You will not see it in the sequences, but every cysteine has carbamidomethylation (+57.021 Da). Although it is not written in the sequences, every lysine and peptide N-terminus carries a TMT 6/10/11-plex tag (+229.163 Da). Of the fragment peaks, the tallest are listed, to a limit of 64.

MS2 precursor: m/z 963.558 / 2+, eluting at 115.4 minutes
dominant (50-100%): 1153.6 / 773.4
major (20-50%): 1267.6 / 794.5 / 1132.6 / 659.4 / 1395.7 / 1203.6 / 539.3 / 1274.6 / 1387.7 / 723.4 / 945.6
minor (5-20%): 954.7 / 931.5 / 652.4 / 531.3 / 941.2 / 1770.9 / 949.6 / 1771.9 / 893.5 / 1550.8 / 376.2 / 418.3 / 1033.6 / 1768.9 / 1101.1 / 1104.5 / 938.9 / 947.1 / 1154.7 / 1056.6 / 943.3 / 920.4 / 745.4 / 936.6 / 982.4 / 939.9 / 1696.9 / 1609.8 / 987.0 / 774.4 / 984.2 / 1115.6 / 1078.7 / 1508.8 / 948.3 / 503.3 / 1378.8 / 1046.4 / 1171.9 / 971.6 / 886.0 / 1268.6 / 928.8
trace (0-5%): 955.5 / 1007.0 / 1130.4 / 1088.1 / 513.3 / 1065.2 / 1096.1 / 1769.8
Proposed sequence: STIQNPYVAALYK
Confidence: 99%
Modified residues: only the fixed ones
Theoretical neutral mass: 1925.1028 Da
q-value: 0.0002
Species: Homo sapiens
Assigned peaks:
- y_1, 376.2
- b_2, 418.3
- a_3, 503.3
- b_3-H2O, 513.3
- b_3, 531.3
- y_2, 539.3
- y_3, 652.4
- b_4, 659.4
- y_4, 723.4
- a_5, 745.4
- b_5, 773.4
- b_5 isotope, 774.4
- y_5, 794.5
- y_6, 893.5
- precursor-H2O++, 954.7
- b_7, 1033.6
- y_7, 1056.6
- b_8-NH3, 1115.6
- b_8, 1132.6
- y_8, 1153.6
- y_8 isotope, 1154.7
- b_9, 1203.6
- y_9, 1267.6
- y_9 isotope, 1268.6
- b_10, 1274.6
- y_10-NH3, 1378.8
- b_11, 1387.7
- y_10, 1395.7
- y_11, 1508.8
- b_12, 1550.8
- y_12, 1609.8

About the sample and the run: Species: Homo sapiens. Protein cleavage by trypsin. Spectra from Orbitrap Fusion, fragmentation method CID. Expect fragment mass errors of up to 0.5 m/z.